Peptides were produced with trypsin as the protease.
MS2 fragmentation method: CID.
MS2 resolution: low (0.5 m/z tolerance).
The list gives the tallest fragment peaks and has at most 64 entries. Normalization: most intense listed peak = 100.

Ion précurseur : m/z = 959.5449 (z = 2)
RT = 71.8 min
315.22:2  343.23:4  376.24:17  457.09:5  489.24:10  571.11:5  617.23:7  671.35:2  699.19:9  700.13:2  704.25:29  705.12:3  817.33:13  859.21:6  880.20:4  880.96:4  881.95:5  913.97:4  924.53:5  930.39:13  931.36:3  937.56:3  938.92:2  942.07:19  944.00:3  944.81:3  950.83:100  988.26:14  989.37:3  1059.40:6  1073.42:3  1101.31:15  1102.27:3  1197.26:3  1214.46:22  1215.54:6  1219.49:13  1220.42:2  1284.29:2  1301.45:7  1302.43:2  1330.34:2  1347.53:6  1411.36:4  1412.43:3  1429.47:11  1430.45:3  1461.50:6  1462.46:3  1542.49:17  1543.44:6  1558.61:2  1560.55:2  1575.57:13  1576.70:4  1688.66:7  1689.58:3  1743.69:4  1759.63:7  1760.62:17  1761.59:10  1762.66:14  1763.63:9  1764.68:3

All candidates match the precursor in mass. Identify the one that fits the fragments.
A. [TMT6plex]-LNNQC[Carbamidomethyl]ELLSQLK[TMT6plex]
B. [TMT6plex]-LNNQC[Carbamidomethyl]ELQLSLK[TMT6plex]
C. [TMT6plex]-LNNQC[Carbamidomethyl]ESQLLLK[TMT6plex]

Chosen: A ([TMT6plex]-LNNQC[Carbamidomethyl]ELLSQLK[TMT6plex]). The b and y ion matches total 22 for A, 18 for B and 16 for C.

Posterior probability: 99%
Assignments: 950.83 prec-H2O++, 704.25 y4+, 1214.46 b8+, 1542.49 b11+, 376.24 y1+, 1101.31 b7+, 988.26 b6+, 817.33 y5+, 1219.49 y8+, 1575.57 y11+, 930.39 y6+, 1429.47 b10+, 489.24 y2+, 699.19 b4+, 617.23 y3+, 1301.45 b9+, 1543.44 b11+ 13C, 1215.54 b8+ 13C, 859.21 b5+, 1059.40 y7+, 1347.53 y9+, 1461.50 y10+, 571.11 b3+, 457.09 b2+, 1576.70 y11+ 13C, 705.12 y4+ 13C, 1102.27 b7+ 13C, 1073.42 a7+, 1430.45 b10+ 13C, 931.36 y6+ 13C, 989.37 b6+ 13C, 1462.46 y10+ 13C, 1220.42 y8+ 13C, 1302.43 b9+ 13C, 700.13 b4+ 13C, 671.35 a4+, 1558.61 y11-NH3+